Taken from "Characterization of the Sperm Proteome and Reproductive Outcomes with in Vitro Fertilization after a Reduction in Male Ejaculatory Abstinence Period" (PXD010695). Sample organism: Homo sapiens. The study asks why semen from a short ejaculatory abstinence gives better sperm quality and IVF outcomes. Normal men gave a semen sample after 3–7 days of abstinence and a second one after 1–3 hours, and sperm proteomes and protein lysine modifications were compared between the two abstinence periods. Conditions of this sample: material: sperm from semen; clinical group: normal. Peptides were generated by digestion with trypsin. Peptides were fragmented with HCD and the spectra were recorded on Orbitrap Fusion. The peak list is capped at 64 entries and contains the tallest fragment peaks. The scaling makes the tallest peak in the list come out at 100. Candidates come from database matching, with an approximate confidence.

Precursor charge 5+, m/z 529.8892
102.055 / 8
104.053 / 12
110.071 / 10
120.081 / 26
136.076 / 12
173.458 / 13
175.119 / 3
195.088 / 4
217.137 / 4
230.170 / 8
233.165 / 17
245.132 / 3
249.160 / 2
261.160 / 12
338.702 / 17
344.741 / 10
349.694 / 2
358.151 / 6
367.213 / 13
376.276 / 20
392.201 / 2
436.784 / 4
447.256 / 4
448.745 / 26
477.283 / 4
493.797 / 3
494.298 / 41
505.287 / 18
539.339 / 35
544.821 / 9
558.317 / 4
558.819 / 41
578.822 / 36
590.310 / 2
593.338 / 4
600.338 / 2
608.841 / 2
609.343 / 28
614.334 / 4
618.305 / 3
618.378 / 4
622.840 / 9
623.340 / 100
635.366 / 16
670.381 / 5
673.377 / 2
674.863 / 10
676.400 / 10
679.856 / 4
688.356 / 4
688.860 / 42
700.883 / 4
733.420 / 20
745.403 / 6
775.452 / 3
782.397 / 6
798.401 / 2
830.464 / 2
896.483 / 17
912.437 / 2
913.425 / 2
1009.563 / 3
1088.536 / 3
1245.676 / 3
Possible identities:
#1 (+229.16)-TK(+229.16)PSDEEMLFIYGHYK(+229.16): 0.99
Formula: C114[13C]12H192N23[15N]3O33S | Precursor error: -3.1 ppm | Bond coverage: 13 of 15 | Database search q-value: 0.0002 | Protein match: Acyl-CoA-binding protein (DBI, P07108) | Location: 18-33 | Organism: Homo sapiens | Order not shown by the fragments: T1-K2, P3-S4
Marked peaks: E immonium (102.055) | M immonium (104.053) | H immonium (110.071) | F immonium (120.081) | Y immonium (136.076) | GH internal (195.088) | ML-CO internal (217.137) | cleaved tag (230.170) | LF-CO internal (233.165) | ML internal (245.132) | LF internal (261.160) | y3++ (338.702) | b2++ (344.741) | YGH internal (358.151) | y4++ (367.213) | y1 (376.276) | MLF internal (392.201) | b4++ (436.784) | y5++ (448.745) | b5++ (494.298) | y6++ (505.287) | y2 (539.339) | b6++ (558.819) | y7++ (578.822) | b7-H2O++ (614.334) | b7++ (623.340) | y8++ (635.366) | y3 (676.400) | b8-H2O++ (679.856) | b8++ (688.860) | y9++ (700.883) | y4 (733.420) | b9++ (745.403) | y5 (896.483) | y6 (1009.563) | b7 (1245.676)